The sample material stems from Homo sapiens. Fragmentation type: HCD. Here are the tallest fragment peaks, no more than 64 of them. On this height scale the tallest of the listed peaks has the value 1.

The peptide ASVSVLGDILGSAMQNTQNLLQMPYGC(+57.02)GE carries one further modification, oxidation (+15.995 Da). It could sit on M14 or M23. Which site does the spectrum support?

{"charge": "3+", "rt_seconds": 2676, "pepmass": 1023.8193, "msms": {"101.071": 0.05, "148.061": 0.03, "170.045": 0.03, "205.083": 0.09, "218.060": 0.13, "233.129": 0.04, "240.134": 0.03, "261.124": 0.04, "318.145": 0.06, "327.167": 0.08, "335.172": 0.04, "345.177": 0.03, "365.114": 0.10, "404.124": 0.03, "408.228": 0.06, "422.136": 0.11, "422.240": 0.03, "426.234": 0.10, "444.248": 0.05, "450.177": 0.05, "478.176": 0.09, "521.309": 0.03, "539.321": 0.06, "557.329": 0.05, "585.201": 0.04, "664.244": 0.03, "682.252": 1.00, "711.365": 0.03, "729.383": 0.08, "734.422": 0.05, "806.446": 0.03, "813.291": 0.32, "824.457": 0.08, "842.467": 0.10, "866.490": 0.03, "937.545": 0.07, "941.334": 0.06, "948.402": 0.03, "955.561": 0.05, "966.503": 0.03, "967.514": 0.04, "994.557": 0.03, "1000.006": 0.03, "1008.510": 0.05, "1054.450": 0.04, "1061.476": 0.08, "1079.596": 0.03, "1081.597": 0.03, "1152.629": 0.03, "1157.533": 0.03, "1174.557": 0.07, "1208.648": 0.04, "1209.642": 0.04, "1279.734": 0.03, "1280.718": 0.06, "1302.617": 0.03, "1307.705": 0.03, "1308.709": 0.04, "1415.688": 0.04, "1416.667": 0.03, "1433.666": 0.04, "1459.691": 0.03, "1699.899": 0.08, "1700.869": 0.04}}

The site is M14, that is, ASVSVLGDILGSAM(+15.99)QNTQNLLQMPYGC(+57.02)GE. The signal assigned to y7+ at 813.291 and y9+ at 1054.450 is compatible with M14 and not with M23.

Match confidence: 99%
Peaks accounted for:
imm(Q)	101.071
y1+	148.061
y2+	205.083
internal GC(+57.02)	218.060
internal PY-CO	233.129
b3-H2O+	240.134
internal PY	261.124
internal PYG	318.145
b4-H2O+	327.167
b4+	345.177
y3+	365.114
y4-H2O+	404.124
y4+	422.136
b5-H2O+	426.234
b5+	444.248
internal PYGC(+57.02)	478.176
b6-H2O+	539.321
b6+	557.329
y5+	585.201
y6-H2O+	664.244
y6+	682.252
b8-H2O+	711.365
b8+	729.383
y7+	813.291
b9-H2O+	824.457
b9+	842.467
b10-H2O+	937.545
b10+	955.561
b11-H2O+	994.557
y9+	1054.450
b12-H2O+	1081.597
b13-H2O+	1152.629
Likely also present: AFQPFFVELTMPYSVIR/2 at m/z 1023.03, with y6+ 734.422, y9+ 1079.596, y10+ 1208.648, y11+ 1307.705